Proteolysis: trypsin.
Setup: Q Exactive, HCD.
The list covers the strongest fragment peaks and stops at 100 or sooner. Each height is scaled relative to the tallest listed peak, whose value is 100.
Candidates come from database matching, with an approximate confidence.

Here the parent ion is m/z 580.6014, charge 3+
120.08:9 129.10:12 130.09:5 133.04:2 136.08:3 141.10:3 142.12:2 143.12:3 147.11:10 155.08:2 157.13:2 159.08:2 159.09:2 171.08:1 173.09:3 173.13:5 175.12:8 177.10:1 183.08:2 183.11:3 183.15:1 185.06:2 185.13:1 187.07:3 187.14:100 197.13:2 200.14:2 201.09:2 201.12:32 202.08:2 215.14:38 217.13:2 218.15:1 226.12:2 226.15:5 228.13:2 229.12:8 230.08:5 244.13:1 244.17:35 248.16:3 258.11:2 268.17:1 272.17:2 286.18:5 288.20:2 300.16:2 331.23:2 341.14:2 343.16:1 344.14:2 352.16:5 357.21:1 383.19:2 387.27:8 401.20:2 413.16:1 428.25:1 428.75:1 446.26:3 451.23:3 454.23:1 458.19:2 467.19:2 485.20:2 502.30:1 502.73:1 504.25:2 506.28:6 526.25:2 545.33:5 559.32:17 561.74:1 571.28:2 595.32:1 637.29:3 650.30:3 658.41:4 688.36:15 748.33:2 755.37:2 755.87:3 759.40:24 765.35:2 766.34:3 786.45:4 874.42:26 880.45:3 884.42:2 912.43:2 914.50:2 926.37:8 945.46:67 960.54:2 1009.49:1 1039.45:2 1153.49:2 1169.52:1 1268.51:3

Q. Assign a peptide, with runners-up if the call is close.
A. DLDNIC[+57.0215]EGEVHVDPK
ID confidence: 0.99
Alternatives: none

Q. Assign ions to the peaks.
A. y1-H2O at 129.10 | y1-NH3 at 130.09 | imm(C(cam)) at 133.04 | y1 at 147.11 | a2 at 201.12 | y2-H2O at 226.15 | b2 at 229.12 | y2 at 244.17 | b3 at 344.14 | b4 at 458.19 | y5 at 595.32 | y8 at 880.45 | y9 at 1009.49 | y10 at 1169.52

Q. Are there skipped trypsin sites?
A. Missed sites: 0.